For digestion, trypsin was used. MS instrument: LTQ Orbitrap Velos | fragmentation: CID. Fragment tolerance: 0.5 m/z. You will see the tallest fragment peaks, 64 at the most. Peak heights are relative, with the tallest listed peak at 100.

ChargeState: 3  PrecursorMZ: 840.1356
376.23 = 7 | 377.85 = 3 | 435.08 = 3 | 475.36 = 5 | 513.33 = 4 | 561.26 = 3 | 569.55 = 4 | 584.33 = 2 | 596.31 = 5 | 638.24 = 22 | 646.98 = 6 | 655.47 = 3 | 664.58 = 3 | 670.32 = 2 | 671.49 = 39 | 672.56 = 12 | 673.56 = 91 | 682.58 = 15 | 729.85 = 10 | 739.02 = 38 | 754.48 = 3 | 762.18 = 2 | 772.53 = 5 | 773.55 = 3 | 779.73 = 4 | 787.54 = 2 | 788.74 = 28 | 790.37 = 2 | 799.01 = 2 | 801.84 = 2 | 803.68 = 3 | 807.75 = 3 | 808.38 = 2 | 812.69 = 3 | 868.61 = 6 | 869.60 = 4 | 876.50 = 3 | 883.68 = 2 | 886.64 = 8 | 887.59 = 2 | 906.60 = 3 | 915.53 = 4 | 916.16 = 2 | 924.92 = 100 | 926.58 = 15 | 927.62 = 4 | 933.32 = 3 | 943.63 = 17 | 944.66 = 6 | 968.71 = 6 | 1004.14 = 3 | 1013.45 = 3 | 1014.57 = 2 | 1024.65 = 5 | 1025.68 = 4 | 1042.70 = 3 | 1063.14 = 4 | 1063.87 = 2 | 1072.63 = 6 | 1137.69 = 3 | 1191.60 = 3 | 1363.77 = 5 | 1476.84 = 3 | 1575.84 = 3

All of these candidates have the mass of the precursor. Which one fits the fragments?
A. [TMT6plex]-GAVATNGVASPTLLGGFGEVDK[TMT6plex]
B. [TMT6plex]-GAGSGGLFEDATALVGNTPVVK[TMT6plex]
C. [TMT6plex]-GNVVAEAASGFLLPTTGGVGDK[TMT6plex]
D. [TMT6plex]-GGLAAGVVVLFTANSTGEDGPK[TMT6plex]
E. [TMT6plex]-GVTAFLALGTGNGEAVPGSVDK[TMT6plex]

[TMT6plex]-GAGSGGLFEDATALVGNTPVVK[TMT6plex] (B). The counts of b and y ions that match are 2 for A, 14 for B, 5 for C, 1 for D and 1 for E.

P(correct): 0.99
Annotated peaks: 924.92: b18 2+, 673.56: b13-H2O 2+, 671.49: y4, 739.02: b14 2+, 788.74: b15 2+, 638.24: b12-H2O 2+ or b12-NH3 2+, 943.63: y7, 926.58: y7-NH3, 682.58: b13 2+, 672.56: y4 isotope, 729.85: b14-H2O 2+, 886.64: y6, 376.23: y1, 868.61: y6-H2O, 646.98: b12 2+, 944.66: y7 isotope, 1024.65: y8-H2O, 772.53: y5, 475.36: y2, 596.31: b11 2+, 1363.77: b13, 927.62: y7-NH3 isotope, 915.53: b18-H2O 2+, 1063.14: b21-H2O 2+, 773.55: y5 isotope, 1476.84: b14, 1042.70: y8, 1191.60: b11, 1575.84: b15, 664.58: y11 2+, 876.50: b8, 887.59: y6 isotope